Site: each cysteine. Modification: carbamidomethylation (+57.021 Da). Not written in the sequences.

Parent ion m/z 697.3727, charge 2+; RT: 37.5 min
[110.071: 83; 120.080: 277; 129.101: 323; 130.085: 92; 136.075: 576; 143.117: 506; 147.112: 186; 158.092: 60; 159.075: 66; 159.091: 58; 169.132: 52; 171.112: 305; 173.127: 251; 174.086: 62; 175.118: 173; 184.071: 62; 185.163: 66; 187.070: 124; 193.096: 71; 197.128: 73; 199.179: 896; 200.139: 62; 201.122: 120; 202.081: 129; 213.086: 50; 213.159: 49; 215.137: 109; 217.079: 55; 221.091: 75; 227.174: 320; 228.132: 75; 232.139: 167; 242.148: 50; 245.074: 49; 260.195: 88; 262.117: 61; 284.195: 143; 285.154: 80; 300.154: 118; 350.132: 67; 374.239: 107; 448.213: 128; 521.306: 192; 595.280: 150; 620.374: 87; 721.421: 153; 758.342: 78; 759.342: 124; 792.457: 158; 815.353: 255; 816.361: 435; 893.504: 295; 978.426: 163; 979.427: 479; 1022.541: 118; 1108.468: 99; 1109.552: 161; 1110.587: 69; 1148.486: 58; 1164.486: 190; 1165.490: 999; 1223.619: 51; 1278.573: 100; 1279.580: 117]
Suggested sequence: GLNSETATVFNLK
Certainty: 0.99
Mods: none
Molecular formula: C61H100N16O21
Calculated mass: 1392.7249 Da
Intensity explained: 27%
Bond coverage: 11 of 12
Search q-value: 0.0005
Fragment assignments:
y1 147.112
y2 260.195
y3 374.239
y4 521.306
y5 620.374
y6 721.421
y7 792.457
y8 893.504
y9 1022.541
y11 1223.619
b2 171.112
b3 285.154
y1-18 129.101
y1-17 130.085
a2 143.117
imm F 120.080

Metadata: The study tests how 312 therapeutic compounds affect the metaproteomes of six ex vivo cultured human gut microbiota, looking at functional redundancy and antimicrobial resistance proteins. This deposit holds two label-free runs from the drug-screen plates. The sample: organism: human gut metagenome; material: feces (ex vivo cultured gut microbiota). Digestion enzyme: trypsin. How were the spectra acquired? On Orbitrap Exploris 480, using HCD.